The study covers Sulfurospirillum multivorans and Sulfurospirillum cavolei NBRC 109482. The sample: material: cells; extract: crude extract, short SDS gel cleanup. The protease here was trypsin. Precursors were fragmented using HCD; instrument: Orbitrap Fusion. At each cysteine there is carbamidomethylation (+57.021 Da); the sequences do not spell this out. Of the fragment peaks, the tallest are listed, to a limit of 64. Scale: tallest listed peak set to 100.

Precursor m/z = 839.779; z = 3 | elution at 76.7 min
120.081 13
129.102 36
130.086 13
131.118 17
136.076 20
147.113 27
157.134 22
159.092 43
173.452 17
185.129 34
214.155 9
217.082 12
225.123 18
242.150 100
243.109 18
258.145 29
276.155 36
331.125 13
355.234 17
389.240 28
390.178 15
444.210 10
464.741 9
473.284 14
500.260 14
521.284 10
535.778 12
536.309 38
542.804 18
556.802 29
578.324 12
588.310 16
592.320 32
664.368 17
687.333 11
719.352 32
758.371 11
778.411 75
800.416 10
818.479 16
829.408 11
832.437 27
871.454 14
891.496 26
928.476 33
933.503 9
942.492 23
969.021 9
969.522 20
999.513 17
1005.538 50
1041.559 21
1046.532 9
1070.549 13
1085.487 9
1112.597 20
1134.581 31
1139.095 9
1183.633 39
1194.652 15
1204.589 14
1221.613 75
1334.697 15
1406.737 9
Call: IQINSKDEIAALSENINQFIEK, probability 99%
PTMs: none; Monoisotopic mass: 2516.3122 Da; Matched intensity: 68%; Cleavages seen: 16 of 21; Organism: Sulfurospirillum multivorans; Order not shown by the fragments: I1-Q2, N4-E8
Interpreted peaks: 120.081 imm. F, 129.102 y1-H2O, 130.086 y1-NH3, 147.113 y1, 157.134 int(IA-CO), 185.129 int(IA), 214.155 a2, 217.082 int(SE), 225.123 b2-NH3, 242.150 b2, 243.109 int(NQ), 258.145 y2-H2O, 276.155 y2, 331.125 int(SEN), 355.234 b3, 389.240 y3, 390.178 int(NQF), 444.210 int(LSEN), 464.741 b8 2+, 521.284 b9 2+, 536.309 y4, 556.802 b10 2+, 592.320 b11 2+, 664.368 y5, 778.411 y6, 891.496 y7, 928.476 b8, 1005.538 y8, 1041.559 b9, 1112.597 b10, 1134.581 y9, 1183.633 b11, 1204.589 y10-NH3, 1221.613 y10, 1334.697 y11